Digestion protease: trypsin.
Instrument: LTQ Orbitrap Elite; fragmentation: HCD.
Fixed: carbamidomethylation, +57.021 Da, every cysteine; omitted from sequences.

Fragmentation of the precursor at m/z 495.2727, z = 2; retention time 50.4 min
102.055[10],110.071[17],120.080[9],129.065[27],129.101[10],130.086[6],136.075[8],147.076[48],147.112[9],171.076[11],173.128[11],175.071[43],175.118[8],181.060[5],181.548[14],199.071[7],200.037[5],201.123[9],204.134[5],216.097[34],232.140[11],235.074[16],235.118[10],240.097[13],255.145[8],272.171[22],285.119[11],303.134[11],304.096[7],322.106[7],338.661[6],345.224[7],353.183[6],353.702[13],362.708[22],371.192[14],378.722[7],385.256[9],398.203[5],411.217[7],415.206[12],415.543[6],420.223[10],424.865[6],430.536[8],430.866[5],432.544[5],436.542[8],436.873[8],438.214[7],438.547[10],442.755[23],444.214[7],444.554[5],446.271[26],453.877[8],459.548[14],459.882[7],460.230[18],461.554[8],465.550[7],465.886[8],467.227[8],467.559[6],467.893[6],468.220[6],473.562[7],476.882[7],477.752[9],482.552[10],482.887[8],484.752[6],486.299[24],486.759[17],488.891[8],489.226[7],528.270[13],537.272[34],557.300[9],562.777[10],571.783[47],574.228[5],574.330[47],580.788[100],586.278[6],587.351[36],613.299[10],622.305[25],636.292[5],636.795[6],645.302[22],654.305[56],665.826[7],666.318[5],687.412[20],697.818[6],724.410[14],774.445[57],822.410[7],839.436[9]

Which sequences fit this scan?
TNSLQTLGR
Estimated confidence: 99%

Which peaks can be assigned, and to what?
175.118 y1; 232.140 y2; 345.224 y3; 446.271 y4; 574.330 y5; 687.412 y6; 774.445 y7; 216.097 b2; 557.300 y5-NH3; 378.722 y7-H2O++; 199.071 b2-NH3; 285.119 b3-H2O; 398.203 b4-H2O; 486.759 precursor-NH3++

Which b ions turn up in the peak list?
b2.